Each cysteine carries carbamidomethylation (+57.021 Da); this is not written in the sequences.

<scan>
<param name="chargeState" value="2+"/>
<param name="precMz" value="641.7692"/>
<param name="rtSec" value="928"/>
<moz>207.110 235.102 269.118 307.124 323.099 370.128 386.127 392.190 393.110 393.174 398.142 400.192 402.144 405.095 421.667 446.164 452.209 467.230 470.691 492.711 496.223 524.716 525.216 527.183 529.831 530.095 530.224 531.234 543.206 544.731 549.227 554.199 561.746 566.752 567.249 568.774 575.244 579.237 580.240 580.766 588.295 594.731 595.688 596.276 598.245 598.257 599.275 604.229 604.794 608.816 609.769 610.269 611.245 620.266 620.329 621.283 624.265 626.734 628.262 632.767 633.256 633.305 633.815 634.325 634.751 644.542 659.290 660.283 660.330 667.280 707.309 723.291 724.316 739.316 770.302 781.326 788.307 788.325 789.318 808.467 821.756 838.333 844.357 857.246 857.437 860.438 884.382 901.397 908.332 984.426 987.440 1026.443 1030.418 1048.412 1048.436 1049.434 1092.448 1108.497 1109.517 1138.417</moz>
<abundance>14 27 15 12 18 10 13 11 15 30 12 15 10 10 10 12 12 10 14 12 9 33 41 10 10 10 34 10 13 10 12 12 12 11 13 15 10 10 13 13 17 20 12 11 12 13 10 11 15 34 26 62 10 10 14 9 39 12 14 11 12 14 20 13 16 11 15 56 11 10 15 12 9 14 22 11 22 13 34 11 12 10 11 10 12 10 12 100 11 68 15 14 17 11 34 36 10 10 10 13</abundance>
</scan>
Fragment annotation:
207.11	a_2
235.10	b_2
393.17	y_3
524.72	y_8^2
525.22	y_8^2 M+1
598.26	y_9^2
609.77	precursor-CH4SO^2
624.27	b_5
632.77	precursor-H2O^2
633.26	precursor-NH3^2
659.29	y_5
770.30	y_6-H2O
788.33	y_6
884.38	y_7-NH3
901.40	y_7
1030.42	y_8-H2O
1048.44	y_8
1049.43	y_8 M+1
Leading candidate: SFM(ox)LEEHMDK (secure, 99%)
Modified residues: oxidation on M3
Elemental formula: C54H83N13O19S2
Calculated mass: 1281.5370 Da
Backbone bonds with an ion: 6 of 9
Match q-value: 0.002
Measured neutral mass: 1281.524 Da

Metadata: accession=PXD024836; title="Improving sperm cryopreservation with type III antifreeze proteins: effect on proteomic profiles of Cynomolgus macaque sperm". The sample: organism: Macaca fascicularis; material: sperm. Digestion protease: trypsin. Instrument used: timsTOF Pro.